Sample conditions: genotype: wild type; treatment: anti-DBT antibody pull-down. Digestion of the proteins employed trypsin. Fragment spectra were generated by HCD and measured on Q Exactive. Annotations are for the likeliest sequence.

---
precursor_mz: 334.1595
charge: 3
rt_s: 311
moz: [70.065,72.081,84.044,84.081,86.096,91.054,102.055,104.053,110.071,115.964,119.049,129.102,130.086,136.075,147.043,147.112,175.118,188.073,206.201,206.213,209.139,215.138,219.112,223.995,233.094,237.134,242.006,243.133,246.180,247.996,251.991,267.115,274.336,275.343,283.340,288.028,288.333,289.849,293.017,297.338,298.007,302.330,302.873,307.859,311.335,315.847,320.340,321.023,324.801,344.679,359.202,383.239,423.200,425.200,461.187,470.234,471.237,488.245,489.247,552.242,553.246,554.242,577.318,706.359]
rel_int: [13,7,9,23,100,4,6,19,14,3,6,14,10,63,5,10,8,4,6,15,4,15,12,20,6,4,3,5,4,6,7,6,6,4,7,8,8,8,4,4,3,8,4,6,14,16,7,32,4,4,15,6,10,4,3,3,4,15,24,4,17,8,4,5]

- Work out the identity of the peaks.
  72.081 [imm. V] | 84.044 [imm. E-H2O] | 84.081 [imm. K-NH3] | 102.055 [imm. E] | 104.053 [imm. M] | 110.071 [imm. H] | 129.102 [y1-H2O] | 130.086 [y1-NH3] | 136.075 [imm. Y] | 147.112 [y1] | 246.180 [y2] | 267.115 [a2] | 344.679 [y6-H2O^2] | 383.239 [y3] | 461.187 [EGHH internal] | 577.318 [y5] | 706.359 [y6]

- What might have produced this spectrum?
  #1 YMEGHHVK [0.99]